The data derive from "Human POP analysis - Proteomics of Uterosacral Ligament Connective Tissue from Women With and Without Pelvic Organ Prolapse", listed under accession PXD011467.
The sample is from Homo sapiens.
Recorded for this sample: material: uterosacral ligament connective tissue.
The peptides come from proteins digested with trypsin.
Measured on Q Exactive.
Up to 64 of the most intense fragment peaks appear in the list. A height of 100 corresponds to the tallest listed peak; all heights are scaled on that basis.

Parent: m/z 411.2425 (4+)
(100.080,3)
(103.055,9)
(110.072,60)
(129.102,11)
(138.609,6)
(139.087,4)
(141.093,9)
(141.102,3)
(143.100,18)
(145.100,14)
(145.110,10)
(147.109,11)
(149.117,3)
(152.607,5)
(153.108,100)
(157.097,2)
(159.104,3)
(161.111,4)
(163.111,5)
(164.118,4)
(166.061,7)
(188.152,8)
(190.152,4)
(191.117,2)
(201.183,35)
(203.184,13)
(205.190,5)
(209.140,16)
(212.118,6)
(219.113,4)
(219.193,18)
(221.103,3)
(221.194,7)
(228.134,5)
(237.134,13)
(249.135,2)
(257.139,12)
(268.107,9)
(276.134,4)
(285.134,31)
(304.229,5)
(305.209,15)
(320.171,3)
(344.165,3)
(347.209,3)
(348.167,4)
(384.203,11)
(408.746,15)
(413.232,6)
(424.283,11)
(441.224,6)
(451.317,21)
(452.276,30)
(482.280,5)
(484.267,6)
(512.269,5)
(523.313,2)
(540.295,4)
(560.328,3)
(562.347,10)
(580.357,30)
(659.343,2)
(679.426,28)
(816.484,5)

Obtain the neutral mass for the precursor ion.
Neutral mass: 1640.941 Da; formula: (m/z − 1.00728) × 4.

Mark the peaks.
451.317 y1 | 580.357 y2 | 679.426 y3 | 816.484 y4 | 408.746 y4++ | 560.328 y7++ | 452.276 b1 | 523.313 b2 | 562.347 y2-H2O | 424.283 a1 | 228.134 internal AGV | 384.203 internal VFH | 441.224 internal GVFH | 110.072 Imm-H | 305.209 tag ion

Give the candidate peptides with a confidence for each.
#1 (+304.21)-FAGVFHVEK(+304.21) [confident, 99%]

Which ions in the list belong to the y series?
y1, y2, y3, y4 and y7.

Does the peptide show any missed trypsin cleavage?
Missed sites: 0.